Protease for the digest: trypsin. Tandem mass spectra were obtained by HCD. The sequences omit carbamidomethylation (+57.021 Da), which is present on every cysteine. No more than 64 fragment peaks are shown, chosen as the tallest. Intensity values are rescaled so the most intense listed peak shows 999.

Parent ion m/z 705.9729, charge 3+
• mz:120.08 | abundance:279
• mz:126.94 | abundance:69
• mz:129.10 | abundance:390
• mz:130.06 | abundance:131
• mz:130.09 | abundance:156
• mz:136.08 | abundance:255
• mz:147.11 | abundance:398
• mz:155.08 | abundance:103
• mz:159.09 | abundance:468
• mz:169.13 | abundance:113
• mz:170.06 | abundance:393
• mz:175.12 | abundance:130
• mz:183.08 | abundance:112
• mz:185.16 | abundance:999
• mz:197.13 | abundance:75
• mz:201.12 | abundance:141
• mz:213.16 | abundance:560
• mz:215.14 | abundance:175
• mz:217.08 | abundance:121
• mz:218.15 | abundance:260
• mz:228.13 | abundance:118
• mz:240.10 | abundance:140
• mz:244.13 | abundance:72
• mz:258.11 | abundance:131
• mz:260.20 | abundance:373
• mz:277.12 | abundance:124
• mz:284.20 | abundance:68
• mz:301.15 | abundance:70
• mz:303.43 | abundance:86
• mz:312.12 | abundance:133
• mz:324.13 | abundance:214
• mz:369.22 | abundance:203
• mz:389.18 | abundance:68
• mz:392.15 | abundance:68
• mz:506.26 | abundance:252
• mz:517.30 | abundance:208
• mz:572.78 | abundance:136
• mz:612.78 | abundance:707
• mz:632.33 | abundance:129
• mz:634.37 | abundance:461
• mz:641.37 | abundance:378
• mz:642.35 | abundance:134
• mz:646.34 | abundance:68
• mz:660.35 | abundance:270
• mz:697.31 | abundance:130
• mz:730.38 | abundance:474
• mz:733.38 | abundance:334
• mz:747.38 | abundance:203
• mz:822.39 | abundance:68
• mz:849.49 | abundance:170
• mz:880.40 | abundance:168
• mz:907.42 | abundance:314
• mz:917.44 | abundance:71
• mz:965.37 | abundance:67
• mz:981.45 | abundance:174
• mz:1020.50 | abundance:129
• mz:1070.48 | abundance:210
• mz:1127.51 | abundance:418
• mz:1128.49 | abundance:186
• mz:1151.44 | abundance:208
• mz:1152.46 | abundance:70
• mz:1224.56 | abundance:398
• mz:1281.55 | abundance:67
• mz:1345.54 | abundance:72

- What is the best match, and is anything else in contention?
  {"VIAGWDEGCM[+15.9949]TM[+15.9949]SEGEIAK": "near certain, 99%"}

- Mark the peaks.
  185.16 (a2), 213.16 (b2), 159.09 (W immonium), 147.11 (y1), 129.10 (y1-18), 733.38 (y7), 218.15 (y2), 517.30 (y5), 1128.49 (y10), 981.45 (y9), 880.40 (y8), 130.09 (y1-17), 201.12 (y2-17), 1345.54 (y12), 646.34 (y6), 284.20 (b3), 1281.55 (y12-64)

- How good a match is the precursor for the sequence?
  The calculated m/z is 705.9726, so the error is +0.5 ppm.